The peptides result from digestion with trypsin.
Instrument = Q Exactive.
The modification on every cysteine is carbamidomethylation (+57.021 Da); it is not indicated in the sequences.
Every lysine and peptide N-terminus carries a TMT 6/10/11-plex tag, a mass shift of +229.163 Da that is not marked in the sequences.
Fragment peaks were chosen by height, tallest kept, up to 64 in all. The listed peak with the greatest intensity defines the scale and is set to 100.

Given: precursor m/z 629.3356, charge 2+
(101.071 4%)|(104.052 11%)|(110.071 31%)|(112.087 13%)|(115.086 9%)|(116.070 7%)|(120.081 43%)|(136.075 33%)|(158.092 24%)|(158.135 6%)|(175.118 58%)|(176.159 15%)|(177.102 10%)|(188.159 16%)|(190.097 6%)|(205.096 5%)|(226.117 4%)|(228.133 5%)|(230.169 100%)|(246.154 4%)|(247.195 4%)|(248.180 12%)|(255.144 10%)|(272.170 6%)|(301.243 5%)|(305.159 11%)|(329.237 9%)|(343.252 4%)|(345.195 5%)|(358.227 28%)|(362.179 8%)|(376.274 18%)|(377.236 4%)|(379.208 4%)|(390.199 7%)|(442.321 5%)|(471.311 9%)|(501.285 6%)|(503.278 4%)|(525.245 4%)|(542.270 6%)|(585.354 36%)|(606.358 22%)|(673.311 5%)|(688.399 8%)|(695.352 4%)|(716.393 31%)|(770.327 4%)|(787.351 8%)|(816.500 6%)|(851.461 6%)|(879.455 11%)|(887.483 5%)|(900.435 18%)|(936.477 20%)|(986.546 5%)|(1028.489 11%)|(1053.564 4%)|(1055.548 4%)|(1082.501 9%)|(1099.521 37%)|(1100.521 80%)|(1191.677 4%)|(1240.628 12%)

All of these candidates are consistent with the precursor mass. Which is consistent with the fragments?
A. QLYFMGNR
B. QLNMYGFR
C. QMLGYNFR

Candidate B, QLNMYGFR. Count of matched b and y ions: 5 for A, 12 for B and 4 for C.

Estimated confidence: near certain
What each peak is: 101.071 -> imm(Q), 104.052 -> imm(M), 112.087 -> imm(R-NH3), 120.081 -> imm(F), 136.075 -> imm(Y), 158.092 -> y1-NH3+, 175.118 -> y1+, 177.102 -> internal GF-CO, 205.096 -> internal GF, 228.133 -> internal LN, 230.169 -> tag ion, 305.159 -> y2-NH3+, 358.227 -> b1+, 362.179 -> y3-NH3+, 379.208 -> y3+, 471.311 -> b2+, 525.245 -> y4-NH3+, 542.270 -> y4+, 585.354 -> b3+, 673.311 -> y5+, 688.399 -> a4+, 716.393 -> b4+, 770.327 -> y6-NH3+, 787.351 -> y6+, 851.461 -> a5+, 879.455 -> b5+, 900.435 -> y7+, 936.477 -> b6+